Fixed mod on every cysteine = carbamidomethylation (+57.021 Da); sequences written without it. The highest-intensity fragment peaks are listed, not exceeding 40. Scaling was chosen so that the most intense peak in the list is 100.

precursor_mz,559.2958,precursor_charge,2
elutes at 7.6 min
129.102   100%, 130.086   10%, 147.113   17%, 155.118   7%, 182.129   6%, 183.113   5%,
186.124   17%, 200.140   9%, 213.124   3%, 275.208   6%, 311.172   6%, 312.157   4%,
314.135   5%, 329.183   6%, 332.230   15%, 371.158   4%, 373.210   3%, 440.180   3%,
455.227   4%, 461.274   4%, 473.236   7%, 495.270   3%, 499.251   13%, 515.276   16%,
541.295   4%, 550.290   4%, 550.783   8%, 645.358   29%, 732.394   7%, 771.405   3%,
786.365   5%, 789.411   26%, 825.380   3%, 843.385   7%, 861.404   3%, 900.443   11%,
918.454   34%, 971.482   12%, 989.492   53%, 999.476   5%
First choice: KAEGSPSEGKK
Match probability: 99%
Runners-up: none in contention
Modifications: none; Monoisotopic mass: 1116.5775 Da; Mass error: -0.4 ppm; Intensity explained: 90%; Source protein: Ribosome-binding protein 1 (RRBP1, Q9P2E9); Neutral mass: 1116.577 Da; Order not fixed by the main ion series: P6-S7
Marked peaks: y1 (147.113) | y2 (275.208) | y3 (332.230) | y4 (461.274) | y6 (645.358) | y7 (732.394) | y8 (789.411) | y9 (918.454) | y10 (989.492) | b2 (200.140) | b3 (329.183) | b5 (473.236) | b8 (786.365) | b9 (843.385) | b10 (971.482) | y1-18 (129.102) | y1-17 (130.086) | y8-18 (771.405) | y9-18 (900.443) | b2-18 (182.129) | b2-17 (183.113) | b3-18 (311.172) | b3-17 (312.157) | b5-18 (455.227) | b9-18 (825.380) | prec-18(2+) (550.290) | prec-17(2+) (550.783) | int. GK (186.124) | int. PSE (314.135) | int. EGSP (371.158) | int. PSEGK (499.251)

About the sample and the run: The sample was taken from Homo sapiens. The protein sample was treated with trypsin for digestion. The technique used to fragment the peptides was HCD.